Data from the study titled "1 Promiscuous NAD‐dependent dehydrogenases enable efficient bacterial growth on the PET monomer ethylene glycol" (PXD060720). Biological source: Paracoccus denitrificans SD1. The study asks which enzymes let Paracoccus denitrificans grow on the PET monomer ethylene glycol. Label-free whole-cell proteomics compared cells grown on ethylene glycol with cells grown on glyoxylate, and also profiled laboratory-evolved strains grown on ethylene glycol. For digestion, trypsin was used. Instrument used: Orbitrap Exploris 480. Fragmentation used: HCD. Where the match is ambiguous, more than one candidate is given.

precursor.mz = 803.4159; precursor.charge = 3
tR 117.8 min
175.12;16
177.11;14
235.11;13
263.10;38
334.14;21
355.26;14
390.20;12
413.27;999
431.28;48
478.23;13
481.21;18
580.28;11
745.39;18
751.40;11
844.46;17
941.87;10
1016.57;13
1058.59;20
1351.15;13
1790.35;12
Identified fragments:
- 390.20: y4+
- 745.39: y8+
- 844.46: y9+ +V
- 1058.59: y11+ +TL
- 263.10: b2+ +DF
- 334.14: b3+ +A
- 481.21: b4+ +F
- 580.28: b5+ +V
- 235.11: a2+
Hits: {"DFAFVVDSGVEALTLVNAAVGADK": "strong"}
Mods: none
Theoretical neutral mass: 2407.2271 Da
Error: -0.5 ppm
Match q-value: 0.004
Taxon: Paracoccus denitrificans
Measured neutral mass: 2407.226 Da
Order not shown by the fragments: D1-F2, V6-L13, T14-L15, N17-V20, G21-K24